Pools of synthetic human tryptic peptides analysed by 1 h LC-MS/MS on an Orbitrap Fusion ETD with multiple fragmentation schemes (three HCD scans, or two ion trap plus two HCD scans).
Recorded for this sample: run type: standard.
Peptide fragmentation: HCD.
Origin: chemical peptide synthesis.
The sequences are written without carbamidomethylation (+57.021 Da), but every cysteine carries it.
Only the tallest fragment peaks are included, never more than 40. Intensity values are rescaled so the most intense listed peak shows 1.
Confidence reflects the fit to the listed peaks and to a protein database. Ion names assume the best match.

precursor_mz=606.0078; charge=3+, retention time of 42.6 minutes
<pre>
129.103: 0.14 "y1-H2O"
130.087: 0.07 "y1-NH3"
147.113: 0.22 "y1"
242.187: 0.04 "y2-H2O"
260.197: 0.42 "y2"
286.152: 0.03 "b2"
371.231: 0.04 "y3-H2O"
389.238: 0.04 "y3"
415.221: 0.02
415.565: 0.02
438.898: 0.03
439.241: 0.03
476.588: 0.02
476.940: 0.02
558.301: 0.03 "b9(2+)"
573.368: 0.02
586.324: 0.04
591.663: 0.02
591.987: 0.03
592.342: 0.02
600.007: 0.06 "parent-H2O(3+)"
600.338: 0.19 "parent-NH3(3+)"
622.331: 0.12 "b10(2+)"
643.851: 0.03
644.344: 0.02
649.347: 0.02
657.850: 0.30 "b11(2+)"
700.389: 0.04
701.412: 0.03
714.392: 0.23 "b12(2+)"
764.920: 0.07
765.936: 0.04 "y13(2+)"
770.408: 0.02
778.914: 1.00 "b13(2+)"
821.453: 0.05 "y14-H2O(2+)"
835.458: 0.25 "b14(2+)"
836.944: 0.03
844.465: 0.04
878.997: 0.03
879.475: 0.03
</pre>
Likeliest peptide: REERVQGFLQALELK
Posterior probability: 0.99
Not ruled out: nothing close
Molecular formula: C80H134N24O24
Mass error: +0.7 ppm
Order not shown by the fragments: R1-E2, E3-L9